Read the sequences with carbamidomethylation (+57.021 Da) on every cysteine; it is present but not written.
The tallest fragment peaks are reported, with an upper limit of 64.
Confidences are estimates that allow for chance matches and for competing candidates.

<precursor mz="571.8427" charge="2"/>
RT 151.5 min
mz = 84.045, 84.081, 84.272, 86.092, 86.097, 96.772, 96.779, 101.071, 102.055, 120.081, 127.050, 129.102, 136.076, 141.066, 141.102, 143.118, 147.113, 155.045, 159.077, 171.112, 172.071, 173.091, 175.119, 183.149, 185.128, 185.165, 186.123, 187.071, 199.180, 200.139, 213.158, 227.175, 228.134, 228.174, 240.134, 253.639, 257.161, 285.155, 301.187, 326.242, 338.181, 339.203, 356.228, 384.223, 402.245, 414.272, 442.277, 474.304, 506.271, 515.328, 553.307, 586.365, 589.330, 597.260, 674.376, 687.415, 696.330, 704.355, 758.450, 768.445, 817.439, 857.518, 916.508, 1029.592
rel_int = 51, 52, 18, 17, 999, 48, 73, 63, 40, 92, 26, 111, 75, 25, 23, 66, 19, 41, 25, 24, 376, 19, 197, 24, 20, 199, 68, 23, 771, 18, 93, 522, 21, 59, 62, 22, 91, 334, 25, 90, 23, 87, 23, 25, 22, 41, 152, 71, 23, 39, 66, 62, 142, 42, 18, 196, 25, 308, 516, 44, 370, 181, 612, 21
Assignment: LIVIDDSIVR, 99%
Molecular formula: C51H91N13O16
Precursor error: +0.2 ppm
Intensity explained: 56%
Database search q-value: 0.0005
Precursor neutral mass: 1141.671 Da
Fragment ions: y1 175.119, y4 474.304, y5 589.330, y6 704.355, y7 817.439, y8 916.508, y9 1029.592, b2 227.175, b3 326.242, y2-NH3 257.161, a2 199.180, IV-CO internal 185.165, IV internal 213.158, immonium L/I 86.097

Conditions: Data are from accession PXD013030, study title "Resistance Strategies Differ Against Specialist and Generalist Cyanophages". Sample details: organism: Synechococcus; treatment: cyanophage infection. Protease for the digest: trypsin. Instrument and fragmentation method: Q Exactive, HCD.